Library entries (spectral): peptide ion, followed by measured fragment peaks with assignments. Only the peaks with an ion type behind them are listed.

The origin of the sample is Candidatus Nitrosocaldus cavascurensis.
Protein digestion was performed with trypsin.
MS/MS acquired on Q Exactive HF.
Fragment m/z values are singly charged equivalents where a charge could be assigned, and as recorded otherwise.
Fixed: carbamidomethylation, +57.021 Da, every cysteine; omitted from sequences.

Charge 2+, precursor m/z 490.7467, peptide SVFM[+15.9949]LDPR
70.066 | 0.039 imm P
72.081 | 0.063 imm V
86.097 | 0.089 imm L/I
120.081 | 0.180 imm F
159.113 | 0.361 a2
175.119 | 0.094 y1
187.108 | 0.102 b2
254.161 | 0.016 y2-H2O
255.145 | 0.031 y2-NH3
272.172 | 1.000 y2
295.111 | 0.116 internal FM[+15.9949]
334.176 | 0.047 b3
365.697 | 0.020 y6-CH4SO 2+
376.154 | 0.022 internal M[+15.9949]LD
387.199 | 0.010 y3
397.696 | 0.018 y6 2+
408.195 | 0.010 internal FM[+15.9949]L
481.212 | 0.015 b4
500.282 | 0.046 y4
523.221 | 0.072 internal FM[+15.9949]LD
583.320 | 0.024 y5-CH4SO
647.316 | 0.064 y5
730.387 | 0.097 y6-CH4SO
794.385 | 0.098 y6
Confidence in the match: firm, 99%